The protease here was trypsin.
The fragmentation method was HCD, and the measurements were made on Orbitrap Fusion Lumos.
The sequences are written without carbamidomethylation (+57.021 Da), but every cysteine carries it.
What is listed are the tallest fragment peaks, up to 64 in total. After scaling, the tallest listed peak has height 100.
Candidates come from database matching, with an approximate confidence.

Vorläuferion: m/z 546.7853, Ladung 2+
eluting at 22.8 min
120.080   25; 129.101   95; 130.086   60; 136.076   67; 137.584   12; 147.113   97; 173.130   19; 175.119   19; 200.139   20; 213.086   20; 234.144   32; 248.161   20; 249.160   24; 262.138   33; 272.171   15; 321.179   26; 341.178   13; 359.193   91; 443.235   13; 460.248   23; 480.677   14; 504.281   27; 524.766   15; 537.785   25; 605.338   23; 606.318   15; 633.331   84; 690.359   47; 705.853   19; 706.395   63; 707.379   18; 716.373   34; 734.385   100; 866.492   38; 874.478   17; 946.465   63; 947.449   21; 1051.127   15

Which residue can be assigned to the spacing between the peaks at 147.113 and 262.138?
A difference of 115.025 is observed; it matches aspartate (D), residue mass 115.027.

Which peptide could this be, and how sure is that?
RFTVETPDK
Estimated confidence: 0.98

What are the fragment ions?
ion	m/z
imm(F)	120.08
y1-H2O+	129.10
y1-NH3+	130.09
y1+	147.11
int(PD)	213.09
y2+	262.14
y3-H2O+	341.18
y3+	359.19
y4+	460.25
parent-H2O++	537.79
a5+	605.34
b5+	633.33
b6-H2O+	716.37
b6+	734.39
b8+	946.47

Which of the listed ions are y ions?
y1, y2, y3 and y4.

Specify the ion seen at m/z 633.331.
It is b5+ at m/z 633.331: the first 5 residues (RFTVE), charge 1+.